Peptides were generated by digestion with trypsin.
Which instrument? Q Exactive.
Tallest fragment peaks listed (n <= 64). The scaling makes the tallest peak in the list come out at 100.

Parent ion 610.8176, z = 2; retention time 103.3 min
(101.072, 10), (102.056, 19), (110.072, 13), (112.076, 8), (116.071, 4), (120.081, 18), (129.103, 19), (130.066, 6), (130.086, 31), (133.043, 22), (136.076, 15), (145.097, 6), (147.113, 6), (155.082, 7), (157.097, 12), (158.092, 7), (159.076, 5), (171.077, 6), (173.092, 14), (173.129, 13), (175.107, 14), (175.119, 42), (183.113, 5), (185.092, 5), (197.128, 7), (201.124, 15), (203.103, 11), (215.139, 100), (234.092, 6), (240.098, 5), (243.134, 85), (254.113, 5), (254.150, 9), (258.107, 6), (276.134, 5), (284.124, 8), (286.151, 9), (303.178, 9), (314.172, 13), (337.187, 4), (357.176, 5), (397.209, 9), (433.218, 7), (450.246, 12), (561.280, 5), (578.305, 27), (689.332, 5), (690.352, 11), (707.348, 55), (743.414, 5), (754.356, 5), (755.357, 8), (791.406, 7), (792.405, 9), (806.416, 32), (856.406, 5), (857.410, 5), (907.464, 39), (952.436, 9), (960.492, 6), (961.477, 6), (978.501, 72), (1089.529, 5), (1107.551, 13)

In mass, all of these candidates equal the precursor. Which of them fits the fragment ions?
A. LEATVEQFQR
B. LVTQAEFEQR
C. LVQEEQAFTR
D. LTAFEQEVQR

Pick A, LEATVEQFQR. Per candidate, the matched b and y ions number 11 for A, 3 for B, 2 for C and 5 for D.

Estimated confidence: very high
Interpreted peaks: 175.119 = y1+; 303.178 = y2+; 450.246 = y3+; 578.305 = y4+; 707.348 = y5+; 806.416 = y6+; 907.464 = y7+; 978.501 = y8+; 1107.551 = y9+; 243.134 = b2+; 314.172 = b3+; 158.092 = y1-NH3+; 286.151 = y2-NH3+; 433.218 = y3-NH3+; 561.280 = y4-NH3+; 689.332 = y5-H2O+; 960.492 = y8-H2O+; 961.477 = y8-NH3+; 1089.529 = y9-H2O+; 397.209 = b4-H2O+; 754.356 = b7-NH3+; 215.139 = a2+; 145.097 = internal AT-CO; 155.082 = internal AT-H2O; 173.092 = internal AT; 173.129 = internal TV-CO; 183.113 = internal TV-H2O; 201.124 = internal TV; 240.098 = internal EQ-H2O; 258.107 = internal EQ; 276.134 = internal QF; 357.176 = internal VEQ; 101.072 = Q immonium; 102.056 = E immonium; 120.081 = F immonium